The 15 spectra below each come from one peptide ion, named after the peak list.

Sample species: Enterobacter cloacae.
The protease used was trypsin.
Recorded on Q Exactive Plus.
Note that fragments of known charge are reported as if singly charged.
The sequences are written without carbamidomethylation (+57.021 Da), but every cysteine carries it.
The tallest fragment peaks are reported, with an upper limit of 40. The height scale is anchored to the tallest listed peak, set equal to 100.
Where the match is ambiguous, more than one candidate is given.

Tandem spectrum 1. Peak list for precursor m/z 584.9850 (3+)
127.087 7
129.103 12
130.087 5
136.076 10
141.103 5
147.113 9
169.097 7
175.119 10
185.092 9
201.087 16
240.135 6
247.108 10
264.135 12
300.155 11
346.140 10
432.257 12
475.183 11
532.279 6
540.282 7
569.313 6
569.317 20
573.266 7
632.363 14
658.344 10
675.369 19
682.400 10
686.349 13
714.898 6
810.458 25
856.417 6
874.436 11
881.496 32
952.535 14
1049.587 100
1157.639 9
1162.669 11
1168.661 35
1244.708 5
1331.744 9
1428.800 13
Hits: {"QYAEVLPAAGAIHSAVR": "near certain"}
Elemental formula: C78H125N23O23 | Matched intensity: 63% | Order not fixed by the main ion series: Q1-V5, G10-A11, S14-V16
Matched peaks:
127.087 7 ?
129.103 12 ?
130.087 5 ?
136.076 10 imm Y
141.103 5 PA-28 internal
147.113 9 ?
169.097 7 PA internal
175.119 10 y1
185.092 9 ?
201.087 16 AE internal
240.135 6 PAA internal
247.108 10 ?
264.135 12 a2
300.155 11 AEV internal
346.140 10 b3-17
432.257 12 y4
475.183 11 b4-17
532.279 6 ?
540.282 7 ?
569.313 6 ?
569.317 20 y5
573.266 7 b5-18
632.363 14 ?
658.344 10 ?
675.369 19 ?
682.400 10 y6
686.349 13 b6-18
714.898 6 ?
810.458 25 y8
856.417 6 ?
874.436 11 ?
881.496 32 y9
952.535 14 y10
1049.587 100 y11
1157.639 9 ?
1162.669 11 y12
1168.661 35 ?
1244.708 5 y13-17
1331.744 9 ?
1428.800 13 ?

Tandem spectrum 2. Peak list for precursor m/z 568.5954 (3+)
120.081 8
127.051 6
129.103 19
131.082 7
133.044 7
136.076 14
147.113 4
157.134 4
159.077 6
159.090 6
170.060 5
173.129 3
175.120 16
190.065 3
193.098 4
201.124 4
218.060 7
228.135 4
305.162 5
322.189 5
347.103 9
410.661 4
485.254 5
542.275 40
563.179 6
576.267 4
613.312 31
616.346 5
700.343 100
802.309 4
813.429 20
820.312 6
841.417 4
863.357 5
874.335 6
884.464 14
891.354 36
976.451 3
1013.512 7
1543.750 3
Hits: {"CGETDKEAISAGYFR": "near certain"}
Elemental formula: C72H110N20O26S | Matched intensity: 85% | From protein: Glutamate--cysteine ligase (gshA, A0A7H8UE14) | Protein's organism: Enterobacter cloacae | Order not fixed by the main ion series: T4-D5
Matched peaks:
120.081 8 imm F
127.051 6 ?
129.103 19 ?
131.082 7 SA-28 internal
133.044 7 a1
136.076 14 imm Y
147.113 4 ?
157.134 4 ?
159.077 6 SA internal
159.090 6 ?
170.060 5 ?
173.129 3 IS-28 internal
175.120 16 y1
190.065 3 a2
193.098 4 ?
201.124 4 IS internal
218.060 7 b2
228.135 4 ?
305.162 5 y2-17
322.189 5 y2
347.103 9 b3
410.661 4 b7(2+)
485.254 5 y3
542.275 40 y4
563.179 6 b5
576.267 4 ?
613.312 31 y5
616.346 5 ?
700.343 100 y6
802.309 4 b7-18
813.429 20 y7
820.312 6 b7
841.417 4 ?
863.357 5 a8
874.335 6 b8-17
884.464 14 y8
891.354 36 b8
976.451 3 ?
1013.512 7 y9
1543.750 3 y14

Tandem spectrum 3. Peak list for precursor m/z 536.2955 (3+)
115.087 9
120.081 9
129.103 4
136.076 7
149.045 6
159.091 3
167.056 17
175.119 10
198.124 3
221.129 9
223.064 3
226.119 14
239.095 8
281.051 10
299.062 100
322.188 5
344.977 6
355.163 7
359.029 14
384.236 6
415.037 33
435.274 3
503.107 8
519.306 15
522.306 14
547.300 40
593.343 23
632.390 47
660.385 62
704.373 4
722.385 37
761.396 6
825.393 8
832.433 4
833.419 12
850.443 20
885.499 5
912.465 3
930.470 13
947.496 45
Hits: {"RGIGYLPQEASIFR": "near certain"}
Elemental formula: C73H115N21O20 | Matched intensity: 62% | Order not fixed by the main ion series: R1-G4
Matched peaks:
115.087 9 ?
120.081 9 imm F
129.103 4 ?
136.076 7 imm Y
149.045 6 ?
159.091 3 ?
167.056 17 ?
175.119 10 y1
198.124 3 PQ-28 internal
221.129 9 ?
223.064 3 ?
226.119 14 PQ internal
239.095 8 ?
281.051 10 ?
299.062 100 ?
322.188 5 y2
344.977 6 ?
355.163 7 PQE internal
359.029 14 ?
384.236 6 b4
415.037 33 ?
435.274 3 y3
503.107 8 ?
519.306 15 a5
522.306 14 y4
547.300 40 b5
593.343 23 y5
632.390 47 a6
660.385 62 b6
704.373 4 y6-18
722.385 37 y6
761.396 6 ?
825.393 8 ?
832.433 4 y7-18
833.419 12 y7-17
850.443 20 y7
885.499 5 b8
912.465 3 ?
930.470 13 y8-17
947.496 45 y8

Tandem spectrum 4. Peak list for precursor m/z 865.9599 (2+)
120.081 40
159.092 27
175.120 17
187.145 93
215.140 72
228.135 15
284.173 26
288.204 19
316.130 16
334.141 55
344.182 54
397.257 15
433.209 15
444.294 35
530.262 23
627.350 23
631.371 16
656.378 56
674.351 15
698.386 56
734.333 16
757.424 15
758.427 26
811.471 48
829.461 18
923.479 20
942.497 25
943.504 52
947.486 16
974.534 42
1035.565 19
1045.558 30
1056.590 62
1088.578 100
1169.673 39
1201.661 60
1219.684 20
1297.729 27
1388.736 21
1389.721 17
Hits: {"TLEWLNYIATELHK": "near certain"}
Elemental formula: C81H123N19O23 | Matched intensity: 49% | Order not fixed by the main ion series: T1-L2, T10-E11, H13-K14
Matched peaks:
120.081 40 ?
159.092 27 imm W
175.120 17 ?
187.145 93 a2
215.140 72 b2
228.135 15 LN internal
284.173 26 y2
288.204 19 ?
316.130 16 EW internal
334.141 55 ?
344.182 54 b3
397.257 15 y3
433.209 15 ?
444.294 35 ?
530.262 23 b4
627.350 23 y5
631.371 16 ?
656.378 56 ?
674.351 15 ?
698.386 56 y6
734.333 16 ?
757.424 15 ?
758.427 26 ?
811.471 48 y7
829.461 18 ?
923.479 20 ?
942.497 25 ?
943.504 52 ?
947.486 16 ?
974.534 42 y8
1035.565 19 ?
1045.558 30 ?
1056.590 62 ?
1088.578 100 y9
1169.673 39 ?
1201.661 60 y10
1219.684 20 ?
1297.729 27 ?
1388.736 21 ?
1389.721 17 ?

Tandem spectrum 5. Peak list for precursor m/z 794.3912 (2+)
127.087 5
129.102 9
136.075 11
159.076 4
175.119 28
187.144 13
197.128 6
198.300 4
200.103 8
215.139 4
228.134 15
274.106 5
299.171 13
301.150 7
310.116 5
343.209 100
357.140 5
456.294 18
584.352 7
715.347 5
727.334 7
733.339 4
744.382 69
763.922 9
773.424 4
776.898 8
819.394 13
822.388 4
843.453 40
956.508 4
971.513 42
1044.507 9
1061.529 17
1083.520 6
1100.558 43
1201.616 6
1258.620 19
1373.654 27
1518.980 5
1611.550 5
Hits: {"LTDGTEQVCQIPAR": "near certain"}
Elemental formula: C65H110N20O24S | Matched intensity: 75% | Order not fixed by the main ion series: L1-T2, P12-A13
Matched peaks:
127.087 5 ?
129.102 9 ?
136.075 11 ?
159.076 4 GT internal
175.119 28 y1
187.144 13 a2
197.128 6 b2-18
198.300 4 ?
200.103 8 ?
215.139 4 b2
228.134 15 QV internal
274.106 5 TDG internal
299.171 13 ?
301.150 7 ?
310.116 5 ?
343.209 100 y3
357.140 5 ?
456.294 18 y4
584.352 7 y5
715.347 5 ?
727.334 7 b7-18
733.339 4 ?
744.382 69 y6
763.922 9 ?
773.424 4 ?
776.898 8 ?
819.394 13 ?
822.388 4 ?
843.453 40 y7
956.508 4 ?
971.513 42 y8
1044.507 9 ?
1061.529 17 ?
1083.520 6 y9-17
1100.558 43 y9
1201.616 6 y10
1258.620 19 y11
1373.654 27 y12
1518.980 5 ?
1611.550 5 ?

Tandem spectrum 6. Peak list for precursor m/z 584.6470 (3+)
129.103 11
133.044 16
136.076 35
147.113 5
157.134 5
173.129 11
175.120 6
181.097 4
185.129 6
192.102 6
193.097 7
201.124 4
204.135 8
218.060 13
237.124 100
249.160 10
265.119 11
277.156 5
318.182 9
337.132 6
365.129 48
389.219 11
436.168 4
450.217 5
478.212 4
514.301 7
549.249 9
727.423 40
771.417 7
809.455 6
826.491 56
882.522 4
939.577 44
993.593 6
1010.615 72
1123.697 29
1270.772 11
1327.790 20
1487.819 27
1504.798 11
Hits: {"TYCGFIAIVGRPNVGK": "near certain"}
Elemental formula: C79H126N22O21S | Matched intensity: 85% | Order not fixed by the main ion series: T1-Y2, G10-R11, P12-V14
Matched peaks:
129.103 11 y1-18
133.044 16 imm C(cam)
136.076 35 imm Y
147.113 5 y1
157.134 5 IA-28 internal
173.129 11 ?
175.120 6 ?
181.097 4 ?
185.129 6 IA internal
192.102 6 ?
193.097 7 ?
201.124 4 ?
204.135 8 y2
218.060 13 CG internal
237.124 100 a2
249.160 10 ?
265.119 11 b2
277.156 5 ?
318.182 9 GFI internal
337.132 6 ?
365.129 48 CGF internal
389.219 11 GFIA internal
436.168 4 ?
450.217 5 ?
478.212 4 CGFI internal
514.301 7 y5
549.249 9 ?
727.423 40 y7
771.417 7 ?
809.455 6 ?
826.491 56 y8
882.522 4 ?
939.577 44 y9
993.593 6 y10-17
1010.615 72 y10
1123.697 29 y11
1270.772 11 y12
1327.790 20 y13
1487.819 27 y14
1504.798 11 ?

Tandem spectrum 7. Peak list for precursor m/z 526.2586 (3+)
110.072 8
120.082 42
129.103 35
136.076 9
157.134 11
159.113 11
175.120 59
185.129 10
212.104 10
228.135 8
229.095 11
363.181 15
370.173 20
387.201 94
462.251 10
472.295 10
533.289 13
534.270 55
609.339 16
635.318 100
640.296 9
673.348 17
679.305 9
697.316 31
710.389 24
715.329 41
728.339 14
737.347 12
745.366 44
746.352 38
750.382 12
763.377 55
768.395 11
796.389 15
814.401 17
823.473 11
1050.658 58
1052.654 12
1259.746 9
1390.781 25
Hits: {"EGKLDDGVQTFPDR": "very likely"}
Elemental formula: C67H105N19O25 | Matched intensity: 62% | Order not fixed by the main ion series: E1-G7, P12-D13
Matched peaks:
110.072 8 ?
120.082 42 imm F
129.103 35 ?
136.076 9 ?
157.134 11 ?
159.113 11 ?
175.120 59 y1
185.129 10 ?
212.104 10 ?
228.135 8 VQ internal
229.095 11 ?
363.181 15 ?
370.173 20 y3-17
387.201 94 y3
462.251 10 ?
472.295 10 ?
533.289 13 ?
534.270 55 y4
609.339 16 ?
635.318 100 y5
640.296 9 b6-18
673.348 17 ?
679.305 9 ?
697.316 31 b7-18
710.389 24 ?
715.329 41 b7
728.339 14 ?
737.347 12 ?
745.366 44 y6-18
746.352 38 y6-17
750.382 12 ?
763.377 55 y6
768.395 11 ?
796.389 15 b8-18
814.401 17 b8
823.473 11 ?
1050.658 58 ?
1052.654 12 ?
1259.746 9 ?
1390.781 25 ?

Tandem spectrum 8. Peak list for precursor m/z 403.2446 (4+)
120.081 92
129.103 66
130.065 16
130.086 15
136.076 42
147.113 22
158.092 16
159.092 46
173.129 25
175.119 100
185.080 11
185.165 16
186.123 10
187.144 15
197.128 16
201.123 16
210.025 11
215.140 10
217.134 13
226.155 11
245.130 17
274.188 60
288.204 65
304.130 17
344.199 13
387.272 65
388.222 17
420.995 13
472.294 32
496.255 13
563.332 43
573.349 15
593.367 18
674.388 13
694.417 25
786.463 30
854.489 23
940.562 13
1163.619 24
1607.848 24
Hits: {"KPFVVGKPSPWIVR": "near certain"}
Elemental formula: C79H124N20O16 | Matched intensity: 47% | From protein: Ribonucleotide monophosphatase NagD (nagD, A0A7H8UJD7) | Protein's organism: Enterobacter cloacae | Order not fixed by the main ion series: K1-P2, F3-V4, V5-K7, P8-S9
Matched peaks:
120.081 92 imm F
129.103 66 ?
130.065 16 ?
130.086 15 ?
136.076 42 ?
147.113 22 ?
158.092 16 y1-17
159.092 46 imm W
173.129 25 ?
175.119 100 y1
185.080 11 ?
185.165 16 ?
186.123 10 GK internal
187.144 15 ?
197.128 16 ?
201.123 16 ?
210.025 11 ?
215.140 10 ?
217.134 13 PF-28 internal
226.155 11 b2
245.130 17 PF internal
274.188 60 y2
288.204 65 ?
304.130 17 ?
344.199 13 PFV internal
387.272 65 y3
388.222 17 ?
420.995 13 ?
472.294 32 b4
496.255 13 ?
563.332 43 ?
573.349 15 y4
593.367 18 ?
674.388 13 ?
694.417 25 ?
786.463 30 ?
854.489 23 y7
940.562 13 b9
1163.619 24 ?
1607.848 24 ?

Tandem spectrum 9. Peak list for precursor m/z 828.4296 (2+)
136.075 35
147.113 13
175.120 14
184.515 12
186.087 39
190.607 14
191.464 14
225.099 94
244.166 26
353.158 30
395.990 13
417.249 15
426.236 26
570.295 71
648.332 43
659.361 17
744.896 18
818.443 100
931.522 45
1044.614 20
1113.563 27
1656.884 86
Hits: {"SHQCVIIGIAGASASGK": "very likely"}
Elemental formula: C69H118N22O23S | Matched intensity: 45% | From protein: Uridine kinase (udk, A0A0M7DEK2) | Protein's organism: Enterobacter cloacae | Order not fixed by the main ion series: S1-H2, C4-V5, G8-I9, A10-G16
Matched peaks:
136.075 35 ?
147.113 13 y1
175.120 14 ?
184.515 12 ?
186.087 39 ?
190.607 14 ?
191.464 14 ?
225.099 94 b2
244.166 26 ?
353.158 30 b3
395.990 13 ?
417.249 15 ?
426.236 26 ?
570.295 71 ?
648.332 43 y8
659.361 17 ?
744.896 18 ?
818.443 100 y10
931.522 45 y11
1044.614 20 y12
1113.563 27 ?
1656.884 86 ?

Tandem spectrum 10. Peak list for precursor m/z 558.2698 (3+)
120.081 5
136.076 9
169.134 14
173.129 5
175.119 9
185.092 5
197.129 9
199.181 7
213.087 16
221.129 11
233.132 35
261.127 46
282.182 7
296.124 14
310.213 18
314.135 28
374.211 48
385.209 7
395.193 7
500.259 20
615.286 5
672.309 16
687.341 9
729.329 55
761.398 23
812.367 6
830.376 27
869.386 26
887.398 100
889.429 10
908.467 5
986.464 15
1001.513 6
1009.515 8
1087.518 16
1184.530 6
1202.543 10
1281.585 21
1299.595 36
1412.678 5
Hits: {"M(+15.99)LLPDTVGTGGDSHTR": "near certain"}
Elemental formula: C68H113N21O26S | Matched intensity: 83% | Order not fixed by the main ion series: M1-L2, S13-T15
Matched peaks:
120.081 5 ?
136.076 9 ?
169.134 14 ?
173.129 5 ?
175.119 9 y1
185.092 5 PD-28 internal
197.129 9 b2-64
199.181 7 ?
213.087 16 PD internal
221.129 11 ?
233.132 35 a2
261.127 46 b2
282.182 7 ?
296.124 14 PDT-18 internal
310.213 18 b3-64
314.135 28 PDT internal
374.211 48 b3
385.209 7 ?
395.193 7 ?
500.259 20 y4
615.286 5 y5
672.309 16 y6
687.341 9 b6
729.329 55 y7
761.398 23 ?
812.367 6 y8-18
830.376 27 y8
869.386 26 y9-18
887.398 100 y9
889.429 10 ?
908.467 5 ?
986.464 15 y10
1001.513 6 ?
1009.515 8 ?
1087.518 16 y11
1184.530 6 y12-18
1202.543 10 y12
1281.585 21 y13-18
1299.595 36 y13
1412.678 5 y14

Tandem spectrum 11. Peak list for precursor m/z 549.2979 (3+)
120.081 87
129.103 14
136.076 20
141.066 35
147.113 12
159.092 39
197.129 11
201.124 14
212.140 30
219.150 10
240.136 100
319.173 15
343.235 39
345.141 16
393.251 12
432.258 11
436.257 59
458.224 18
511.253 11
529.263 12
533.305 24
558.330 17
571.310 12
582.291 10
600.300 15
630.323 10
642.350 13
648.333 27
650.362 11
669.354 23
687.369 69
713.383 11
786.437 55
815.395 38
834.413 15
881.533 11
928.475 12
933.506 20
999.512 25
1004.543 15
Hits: {"ISEQLAAFVENTPVK": "near certain"}
Elemental formula: C74H120N18O24 | Matched intensity: 45% | Order not fixed by the main ion series: I1-S2, E3-Q4, N11-T12, P13-V14
Matched peaks:
120.081 87 imm F
129.103 14 y1-18
136.076 20 ?
141.066 35 ?
147.113 12 y1
159.092 39 ?
197.129 11 PV internal
201.124 14 b2
212.140 30 ?
219.150 10 ?
240.136 100 ?
319.173 15 ?
343.235 39 y3
345.141 16 SEQ internal
393.251 12 ?
432.258 11 ?
436.257 59 ?
458.224 18 b4
511.253 11 ?
529.263 12 ?
533.305 24 ?
558.330 17 y5
571.310 12 b5
582.291 10 ?
600.300 15 ?
630.323 10 ?
642.350 13 b6
648.333 27 ?
650.362 11 ?
669.354 23 y6-18
687.369 69 y6
713.383 11 b7
786.437 55 y7
815.395 38 ?
834.413 15 ?
881.533 11 ?
928.475 12 ?
933.506 20 y8
999.512 25 ?
1004.543 15 y9

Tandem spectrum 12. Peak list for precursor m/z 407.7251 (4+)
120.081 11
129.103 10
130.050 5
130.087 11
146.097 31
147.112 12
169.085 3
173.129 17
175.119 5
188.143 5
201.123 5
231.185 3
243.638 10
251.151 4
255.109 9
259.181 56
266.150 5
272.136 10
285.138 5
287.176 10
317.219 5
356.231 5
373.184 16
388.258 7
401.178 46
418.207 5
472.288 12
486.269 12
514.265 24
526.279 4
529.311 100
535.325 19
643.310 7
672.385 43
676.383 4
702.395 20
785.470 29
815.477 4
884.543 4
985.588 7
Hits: {"DREIETVIHFAGLK": "near certain"}
Elemental formula: C73H118N20O22 | Matched intensity: 52% | From protein: UDP-glucose 4-epimerase (galE, A0A7H8UJB7) | Protein's organism: Enterobacter cloacae | Order not fixed by the main ion series: D1-R2, G12-L13
Matched peaks:
120.081 11 imm F
129.103 10 y1-18
130.050 5 ?
130.087 11 y1-17
146.097 31 ?
147.112 12 y1
169.085 3 ?
173.129 17 TV-28 internal
175.119 5 ?
188.143 5 ?
201.123 5 TV internal
231.185 3 ?
243.638 10 ?
251.151 4 IH internal
255.109 9 b2-17
259.181 56 ?
266.150 5 ?
272.136 10 b2
285.138 5 HF internal
287.176 10 ?
317.219 5 y3
356.231 5 ?
373.184 16 a3
388.258 7 y4
401.178 46 b3
418.207 5 ?
472.288 12 ?
486.269 12 a4
514.265 24 b4
526.279 4 ?
529.311 100 ?
535.325 19 y5
643.310 7 b5
672.385 43 y6
676.383 4 ?
702.395 20 ?
785.470 29 y7
815.477 4 ?
884.543 4 y8
985.588 7 y9

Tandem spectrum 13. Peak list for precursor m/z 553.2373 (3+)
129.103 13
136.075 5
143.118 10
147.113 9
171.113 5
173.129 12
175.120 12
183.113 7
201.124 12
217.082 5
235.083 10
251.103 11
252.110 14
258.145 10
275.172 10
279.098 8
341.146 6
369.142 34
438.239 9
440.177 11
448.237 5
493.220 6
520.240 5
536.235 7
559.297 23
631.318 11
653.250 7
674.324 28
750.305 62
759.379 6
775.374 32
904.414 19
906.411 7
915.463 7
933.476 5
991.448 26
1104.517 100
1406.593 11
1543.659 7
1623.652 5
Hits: {"NHAETAFHPCGTCR": "very likely"}
Elemental formula: C67H100N24O22S2 | Matched intensity: 22% | From protein: Oxygen-dependent choline dehydrogenase (betA, A0A7H8UK20) | Protein's organism: Enterobacter cloacae | Order not fixed by the main ion series: A3-H8, G11-C13
Matched peaks:
129.103 13 ?
136.075 5 ?
143.118 10 ?
147.113 9 ?
171.113 5 ?
173.129 12 ?
175.120 12 y1
183.113 7 ?
201.124 12 ?
217.082 5 ?
235.083 10 b2-17
251.103 11 ?
252.110 14 b2
258.145 10 ?
275.172 10 ?
279.098 8 ?
341.146 6 ?
369.142 34 ?
438.239 9 ?
440.177 11 ?
448.237 5 ?
493.220 6 y4
520.240 5 ?
536.235 7 ?
559.297 23 ?
631.318 11 ?
653.250 7 y5
674.324 28 ?
750.305 62 y6
759.379 6 ?
775.374 32 ?
904.414 19 ?
906.411 7 ?
915.463 7 ?
933.476 5 ?
991.448 26 ?
1104.517 100 ?
1406.593 11 y12
1543.659 7 y13
1623.652 5 ?

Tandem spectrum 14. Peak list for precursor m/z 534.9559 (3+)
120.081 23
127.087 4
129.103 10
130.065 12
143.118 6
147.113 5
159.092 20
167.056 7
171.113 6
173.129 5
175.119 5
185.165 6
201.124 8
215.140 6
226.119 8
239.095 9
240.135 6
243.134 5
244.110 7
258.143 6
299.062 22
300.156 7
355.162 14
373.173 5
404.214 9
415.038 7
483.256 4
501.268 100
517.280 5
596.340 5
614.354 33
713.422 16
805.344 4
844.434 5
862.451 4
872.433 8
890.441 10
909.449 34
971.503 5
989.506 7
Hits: {"EKELFGWVLPGAEK": "very likely"}
Elemental formula: C76H115N17O21 | Matched intensity: 69% | From protein: Na(+)-translocating NADH-quinone reductase subunit A (nqrA, A0AA42R2J9) | Protein's organism: Enterobacter cloacae | Order not fixed by the main ion series: E1-K2, E3-W7, G11-E13
Matched peaks:
120.081 23 imm F
127.087 4 ?
129.103 10 y1-18
130.065 12 y2-17(2+)
143.118 6 ?
147.113 5 y1
159.092 20 imm W
167.056 7 ?
171.113 6 ?
173.129 5 ?
175.119 5 ?
185.165 6 ?
201.124 8 ?
215.140 6 EL-28 internal
226.119 8 PGA internal
239.095 9 ?
240.135 6 b2-18
243.134 5 EL internal
244.110 7 GW internal
258.143 6 b2
299.062 22 ?
300.156 7 ?
355.162 14 PGAE internal
373.173 5 ?
404.214 9 y4
415.038 7 ?
483.256 4 y5-18
501.268 100 y5
517.280 5 ?
596.340 5 y6-18
614.354 33 y6
713.422 16 y7
805.344 4 ?
844.434 5 ?
862.451 4 a7
872.433 8 b7-18
890.441 10 b7
909.449 34 ?
971.503 5 b8-18
989.506 7 b8

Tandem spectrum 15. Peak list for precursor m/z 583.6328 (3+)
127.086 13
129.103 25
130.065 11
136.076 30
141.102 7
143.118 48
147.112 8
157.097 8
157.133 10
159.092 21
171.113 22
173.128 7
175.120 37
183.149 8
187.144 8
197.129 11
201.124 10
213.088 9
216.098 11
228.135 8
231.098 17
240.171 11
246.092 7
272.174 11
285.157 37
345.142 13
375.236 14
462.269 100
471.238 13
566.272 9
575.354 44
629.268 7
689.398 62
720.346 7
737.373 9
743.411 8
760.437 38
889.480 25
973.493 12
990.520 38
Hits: {"GLTENMLTEANLSSLR": "near certain"}
Elemental formula: C72H125N21O27S | Matched intensity: 66% | From protein: Aldo/keto reductase (HWQ14_08755, A0A7H8UCX8) | Protein's organism: Enterobacter cloacae | Order not fixed by the main ion series: G1-L2, T3-L7, S14-L15
Matched peaks:
127.086 13 ?
129.103 25 ?
130.065 11 ?
136.076 30 ?
141.102 7 ?
143.118 48 a2
147.112 8 ?
157.097 8 ?
157.133 10 ?
159.092 21 ?
171.113 22 b2
173.128 7 LS-28 internal
175.120 37 y1
183.149 8 ?
187.144 8 ?
197.129 11 ?
201.124 10 LS internal
213.088 9 TE-18 internal
216.098 11 ?
228.135 8 NL internal
231.098 17 TE internal
240.171 11 ?
246.092 7 NM internal
272.174 11 ?
285.157 37 ?
345.142 13 TEN internal
375.236 14 y3
462.269 100 y4
471.238 13 ?
566.272 9 ?
575.354 44 y5
629.268 7 b6-17
689.398 62 y6
720.346 7 ?
737.373 9 ?
743.411 8 y7-17
760.437 38 y7
889.480 25 y8
973.493 12 y9-17
990.520 38 y9